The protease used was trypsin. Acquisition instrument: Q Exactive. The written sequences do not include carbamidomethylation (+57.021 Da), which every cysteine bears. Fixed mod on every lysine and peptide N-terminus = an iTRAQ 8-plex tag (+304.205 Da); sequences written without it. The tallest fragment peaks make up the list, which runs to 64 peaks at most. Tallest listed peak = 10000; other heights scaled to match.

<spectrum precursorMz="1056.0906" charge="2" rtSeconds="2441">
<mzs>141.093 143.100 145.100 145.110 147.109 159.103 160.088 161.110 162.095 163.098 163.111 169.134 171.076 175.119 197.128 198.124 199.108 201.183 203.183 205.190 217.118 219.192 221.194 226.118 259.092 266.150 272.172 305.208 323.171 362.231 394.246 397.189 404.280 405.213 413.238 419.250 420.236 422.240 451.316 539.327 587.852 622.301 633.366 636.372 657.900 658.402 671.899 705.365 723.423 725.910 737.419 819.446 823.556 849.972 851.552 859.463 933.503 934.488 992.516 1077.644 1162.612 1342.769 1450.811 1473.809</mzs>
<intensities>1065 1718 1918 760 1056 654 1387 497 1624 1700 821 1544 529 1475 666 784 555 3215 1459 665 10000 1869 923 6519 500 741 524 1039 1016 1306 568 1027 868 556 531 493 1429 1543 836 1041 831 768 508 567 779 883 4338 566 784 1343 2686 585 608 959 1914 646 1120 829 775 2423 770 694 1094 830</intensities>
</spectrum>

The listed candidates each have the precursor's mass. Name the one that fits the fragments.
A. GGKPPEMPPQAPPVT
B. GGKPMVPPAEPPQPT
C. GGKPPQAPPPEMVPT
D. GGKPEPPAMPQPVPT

Candidate D, GGKPEPPAMPQPVPT. The number of matched b and y ions is 5 for A, 4 for B, 4 for C and 12 for D.

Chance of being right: 99%
Fragment matches: [(199.108, "y2-H2O"), (217.118, "y2"), (266.150, "internal-PPA"), (305.208, "intact tag"), (323.171, "internal-PQP"), (362.231, "b1"), (397.189, "internal-PPAM"), (413.238, "y4"), (419.250, "b2"), (422.240, "internal-PQPV"), (622.301, "internal-PPAMPQ"), (636.372, "b7++"), (671.899, "b8++"), (737.419, "b9++"), (823.556, "a3"), (849.972, "b11++"), (851.552, "b3"), (1077.644, "b5"), (1342.769, "b8"), (1473.809, "b9")]